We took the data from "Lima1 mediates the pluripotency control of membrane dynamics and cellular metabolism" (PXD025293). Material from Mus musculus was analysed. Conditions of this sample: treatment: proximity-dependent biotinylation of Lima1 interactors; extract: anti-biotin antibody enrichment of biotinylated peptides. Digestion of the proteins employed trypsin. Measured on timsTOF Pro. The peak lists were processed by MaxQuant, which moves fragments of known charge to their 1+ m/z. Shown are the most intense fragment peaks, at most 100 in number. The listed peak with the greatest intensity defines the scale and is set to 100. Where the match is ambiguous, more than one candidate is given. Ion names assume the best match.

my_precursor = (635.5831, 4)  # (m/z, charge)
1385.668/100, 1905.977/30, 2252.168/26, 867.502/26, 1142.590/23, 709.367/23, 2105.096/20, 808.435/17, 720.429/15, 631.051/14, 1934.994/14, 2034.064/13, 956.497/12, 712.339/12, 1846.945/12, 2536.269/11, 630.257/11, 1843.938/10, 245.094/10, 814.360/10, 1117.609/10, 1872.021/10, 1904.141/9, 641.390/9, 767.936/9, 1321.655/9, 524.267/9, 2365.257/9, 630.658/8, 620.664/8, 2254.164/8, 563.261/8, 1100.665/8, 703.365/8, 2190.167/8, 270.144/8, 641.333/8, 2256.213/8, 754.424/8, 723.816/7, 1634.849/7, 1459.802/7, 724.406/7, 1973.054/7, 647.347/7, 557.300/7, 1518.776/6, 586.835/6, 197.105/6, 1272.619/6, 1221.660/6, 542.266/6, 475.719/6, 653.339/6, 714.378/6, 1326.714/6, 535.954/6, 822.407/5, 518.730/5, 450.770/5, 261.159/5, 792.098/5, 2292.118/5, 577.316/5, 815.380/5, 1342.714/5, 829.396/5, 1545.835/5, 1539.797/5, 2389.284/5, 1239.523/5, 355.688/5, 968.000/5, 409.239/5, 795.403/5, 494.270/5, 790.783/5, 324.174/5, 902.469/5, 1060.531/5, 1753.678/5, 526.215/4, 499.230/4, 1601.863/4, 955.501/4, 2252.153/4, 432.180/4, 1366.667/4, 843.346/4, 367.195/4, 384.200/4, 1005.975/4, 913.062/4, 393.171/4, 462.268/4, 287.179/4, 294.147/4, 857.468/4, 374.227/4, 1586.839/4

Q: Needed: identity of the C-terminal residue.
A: Lysine, K.

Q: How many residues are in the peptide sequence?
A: A total of 21 residues.

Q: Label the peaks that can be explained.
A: 409.239 (y3 +YVK) | 709.367 (y5 +HY) | 808.435 (y6 +V) | 955.501 (y7 +F) | 1385.668 (y10 +PM[Oxidation]W) | 1934.994 (y15) | 968.000 (y15^2+) | 2034.064 (y16 +V) | 2105.096 (y17 +A) | 2252.168 (y18 +F) | 2365.257 (y19 +L) | 270.144 (b3-18) | 384.200 (int(FVH)) | 563.261 (int(VHYY))

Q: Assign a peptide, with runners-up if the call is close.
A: SSLFAVSHVLIPM[Oxidation]WFVHYYVK, 98%